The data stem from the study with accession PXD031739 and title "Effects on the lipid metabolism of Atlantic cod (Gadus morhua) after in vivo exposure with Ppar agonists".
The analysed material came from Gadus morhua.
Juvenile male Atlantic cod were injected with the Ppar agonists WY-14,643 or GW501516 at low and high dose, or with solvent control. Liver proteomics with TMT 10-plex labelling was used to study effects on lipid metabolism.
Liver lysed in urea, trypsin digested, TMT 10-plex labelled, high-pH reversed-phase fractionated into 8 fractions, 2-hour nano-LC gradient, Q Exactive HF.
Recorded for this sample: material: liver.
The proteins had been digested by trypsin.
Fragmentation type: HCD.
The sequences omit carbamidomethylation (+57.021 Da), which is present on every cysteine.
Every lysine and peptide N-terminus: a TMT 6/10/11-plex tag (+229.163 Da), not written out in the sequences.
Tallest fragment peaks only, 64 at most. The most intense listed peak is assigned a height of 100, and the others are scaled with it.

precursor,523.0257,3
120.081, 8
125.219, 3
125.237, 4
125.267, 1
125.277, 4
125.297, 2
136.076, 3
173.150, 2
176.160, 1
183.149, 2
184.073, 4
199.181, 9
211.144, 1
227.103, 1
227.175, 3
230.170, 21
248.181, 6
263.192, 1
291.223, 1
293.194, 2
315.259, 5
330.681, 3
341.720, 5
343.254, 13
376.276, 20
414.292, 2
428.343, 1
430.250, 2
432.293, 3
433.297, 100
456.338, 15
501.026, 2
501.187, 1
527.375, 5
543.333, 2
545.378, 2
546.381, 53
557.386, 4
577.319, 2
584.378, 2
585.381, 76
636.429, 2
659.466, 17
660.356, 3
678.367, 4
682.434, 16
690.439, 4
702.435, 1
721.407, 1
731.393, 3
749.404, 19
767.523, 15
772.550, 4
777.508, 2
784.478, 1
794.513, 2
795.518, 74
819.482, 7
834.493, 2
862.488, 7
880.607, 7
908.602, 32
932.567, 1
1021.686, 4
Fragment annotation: 376.28 [y1 +K] | 433.30 [y2 +G] | 546.38 [y3 +L] | 659.47 [y4 +L] | 772.55 [y5 +L] | 343.25 [b1 +L] | 456.34 [b2 +L] | 585.38 [b3 +E] | 682.43 [b4 +P] | 795.52 [b5 +L] | 908.60 [b6 +L] | 1021.69 [b7 +L] | 777.51 [b5-18] | 315.26 [a1] | 428.34 [a2] | 557.39 [a3] | 767.52 [a5] | 880.61 [a6] | 183.15 [int(PL-28)] | 199.18 [int(LL-28)] | 211.14 [int(PL)] | 227.10 [int(EP)] | 227.18 [int(LL)] | 230.17 [cleaved tag]
Peptide matches:
  LLEPLLLLGK, probability 0.99
Modified residues: only the fixed ones
Share of listed intensity explained: 79%
Bonds covered: 9 of 9
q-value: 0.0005
Measured neutral mass: 1566.055 Da